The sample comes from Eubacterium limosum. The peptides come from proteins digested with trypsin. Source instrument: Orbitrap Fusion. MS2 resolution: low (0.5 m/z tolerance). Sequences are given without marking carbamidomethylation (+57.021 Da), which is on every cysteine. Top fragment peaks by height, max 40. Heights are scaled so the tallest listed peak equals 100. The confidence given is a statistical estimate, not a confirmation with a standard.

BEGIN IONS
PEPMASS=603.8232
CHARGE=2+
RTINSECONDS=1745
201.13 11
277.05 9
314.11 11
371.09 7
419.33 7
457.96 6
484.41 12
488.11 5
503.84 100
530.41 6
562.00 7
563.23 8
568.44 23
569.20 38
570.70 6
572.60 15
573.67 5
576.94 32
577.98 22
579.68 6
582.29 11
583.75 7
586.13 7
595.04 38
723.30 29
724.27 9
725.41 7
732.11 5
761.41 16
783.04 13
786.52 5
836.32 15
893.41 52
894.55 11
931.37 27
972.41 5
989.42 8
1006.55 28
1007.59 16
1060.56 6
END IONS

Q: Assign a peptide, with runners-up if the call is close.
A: AELGLNDYIAK [very strong]

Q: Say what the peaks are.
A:
- y9++, 503.84
- y8, 893.41
- precursor-H2O++, 595.04
- y6, 723.30
- y9, 1006.55
- y10++, 568.44
- y9 13C, 1007.59
- y7, 836.32
- b2 or y2-NH3, 201.13
- y8 13C, 894.55
- b3, 314.11
- y6 13C, 724.27
- b9, 989.42
- b4, 371.09
- b10, 1060.56
- b9-NH3, 972.41

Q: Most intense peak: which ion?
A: m/z 503.84 is labelled y9++, which refers to the last 9 residues (LGLNDYIAK), charge 2+.

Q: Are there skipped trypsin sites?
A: There are none.

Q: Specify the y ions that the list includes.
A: y6, y7, y8, y9 and y10.

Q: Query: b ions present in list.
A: b3, b4, b9 and b10.